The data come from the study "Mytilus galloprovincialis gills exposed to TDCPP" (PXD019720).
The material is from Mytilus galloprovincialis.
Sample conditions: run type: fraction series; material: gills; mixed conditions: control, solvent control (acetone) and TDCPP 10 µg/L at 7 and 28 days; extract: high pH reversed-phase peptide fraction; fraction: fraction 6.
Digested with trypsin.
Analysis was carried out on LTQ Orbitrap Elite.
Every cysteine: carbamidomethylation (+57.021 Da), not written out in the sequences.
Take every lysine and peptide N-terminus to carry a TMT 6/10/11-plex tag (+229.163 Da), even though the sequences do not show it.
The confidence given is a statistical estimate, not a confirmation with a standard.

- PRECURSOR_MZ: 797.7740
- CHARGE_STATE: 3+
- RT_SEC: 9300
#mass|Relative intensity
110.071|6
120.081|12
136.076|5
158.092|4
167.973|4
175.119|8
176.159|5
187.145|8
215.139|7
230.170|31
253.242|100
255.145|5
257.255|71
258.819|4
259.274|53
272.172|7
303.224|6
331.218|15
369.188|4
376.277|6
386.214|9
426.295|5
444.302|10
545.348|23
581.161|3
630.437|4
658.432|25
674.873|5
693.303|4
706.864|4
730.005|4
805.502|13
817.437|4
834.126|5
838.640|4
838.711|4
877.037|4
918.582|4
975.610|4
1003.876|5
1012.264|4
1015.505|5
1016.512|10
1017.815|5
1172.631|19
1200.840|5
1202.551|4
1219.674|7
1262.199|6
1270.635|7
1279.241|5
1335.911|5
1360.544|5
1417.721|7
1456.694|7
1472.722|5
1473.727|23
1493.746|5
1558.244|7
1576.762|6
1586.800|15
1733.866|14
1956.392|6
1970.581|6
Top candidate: TITIFIGEDGWKGENPR, secure, 99%
Modified residues: only the fixed ones | Formula: C103[13C]8H173N25[15N]2O31 | Theoretical neutral mass: 2390.3000 Da | Mass error: +0.1 ppm | Intensity explained: 41% | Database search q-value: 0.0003 | Protein: Uncharacterized protein (MGAL_10B069791, A0A8B6BP72) | Location: 19-35 | Order taken from the database: E8-D9, G10-E14
Interpreted peaks: 175.119 y1; 272.172 y2; 386.214 y3; 1172.631 y8; 1473.727 y11; 1586.800 y12; 1733.866 y13; 331.218 b1; 444.302 b2; 545.348 b3; 658.432 b4; 805.502 b5; 918.582 b6; 975.610 b7; 1219.674 b9; 158.092 y1-NH3; 255.145 y2-NH3; 369.188 y3-NH3; 1270.635 y9-NH3; 1456.694 y11-NH3; 426.295 b2-H2O; 303.224 a1; 630.437 a4; 120.081 imm(F); 230.170 cleaved tag